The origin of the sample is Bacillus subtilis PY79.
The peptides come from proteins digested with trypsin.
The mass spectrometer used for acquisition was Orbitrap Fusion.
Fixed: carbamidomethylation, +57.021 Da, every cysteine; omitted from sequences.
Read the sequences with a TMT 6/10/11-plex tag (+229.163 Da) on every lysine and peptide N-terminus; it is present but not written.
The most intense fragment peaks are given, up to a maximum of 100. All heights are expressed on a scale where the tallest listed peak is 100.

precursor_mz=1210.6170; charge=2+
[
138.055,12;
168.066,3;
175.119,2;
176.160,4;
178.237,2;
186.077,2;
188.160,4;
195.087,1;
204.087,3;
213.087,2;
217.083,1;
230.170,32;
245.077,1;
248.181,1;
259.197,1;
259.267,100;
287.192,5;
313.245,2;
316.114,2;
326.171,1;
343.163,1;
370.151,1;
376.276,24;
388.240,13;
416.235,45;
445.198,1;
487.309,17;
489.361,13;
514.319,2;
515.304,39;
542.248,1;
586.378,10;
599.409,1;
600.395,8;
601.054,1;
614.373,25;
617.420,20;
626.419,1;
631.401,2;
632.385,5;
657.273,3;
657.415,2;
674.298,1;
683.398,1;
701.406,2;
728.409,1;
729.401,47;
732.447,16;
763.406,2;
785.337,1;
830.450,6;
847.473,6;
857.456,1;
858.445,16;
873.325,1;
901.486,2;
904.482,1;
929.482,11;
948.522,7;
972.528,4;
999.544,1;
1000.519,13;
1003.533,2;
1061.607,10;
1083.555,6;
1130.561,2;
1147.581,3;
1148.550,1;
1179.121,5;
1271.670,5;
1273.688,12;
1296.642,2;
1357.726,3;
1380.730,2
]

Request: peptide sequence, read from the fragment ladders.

A precursor at m/z 1210.6170 with charge 2+ means a neutral mass of 2419.219 Da.

From a start of water plus a proton (19.018), the y ions read from the C-terminal end:
y1 376.276: +357.258 = K(+229.16)
y2 489.361: +113.085 = L/I
y3 617.420: +128.059 = Q
y4 732.447: +115.027 = D
y5 847.473: +115.026 = D
y6 948.522: +101.049 = T
y7 1061.607: +113.085 = L/I
y9 1273.688: +212.081 = possibly D + P
MH+ minus the last y ion: 1146.54 = an unresolved gap

Take a proton (1.007) as the start and read the b series from the N-terminus:
b1 287.192: +286.185 = G with the terminal +229.16
b2 416.235: +129.043 = E
b3 515.304: +99.069 = V
b4 614.373: +99.069 = V
b5 729.401: +115.028 = a mass that would fit D
b6 858.445: +129.044 = E
b7 929.482: +71.037 = A
b8 1000.519: +71.037 = A

The complement of y 1273.688 lies 147.03 from b 1000.519: M(+15.99)

Sequence with mass gaps: GEVV{115.028}EAAM(+15.99){212.081}LTDDQLK. Leu and Ile weigh the same, so both are written L.

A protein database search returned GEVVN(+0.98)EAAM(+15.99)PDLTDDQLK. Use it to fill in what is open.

115.028: N(+0.98), 115.027 by calculation
212.081: PD, 212.080 by calculation
Calculated mass 2419.219 Da; observed 2419.219 Da.

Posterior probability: 99%
Labelled peaks:
y1: 376.28
y2: 489.36
y3: 617.42
y4: 732.45
y5: 847.47
y6: 948.52
y7: 1061.61
y9: 1273.69
b1: 287.19
b2: 416.24
b3: 515.30
b4: 614.37
b5: 729.40
b6: 858.45
b7: 929.48
b8: 1000.52
y3-H2O: 599.41
y3-NH3: 600.40
y5-NH3: 830.45
b9-CH4SO: 1083.56
a1: 259.20
a2: 388.24
a3: 487.31
a4: 586.38
a5: 701.41
a7: 901.49
a8: 972.53
int PD: 213.09
int TD: 217.08
int N(+0.98)E: 245.08
int N(+0.98)EA: 316.11
int PDL: 326.17
int DLTD: 445.20
int PDLTD: 542.25
int PDLTDD: 657.27
tag ion: 230.17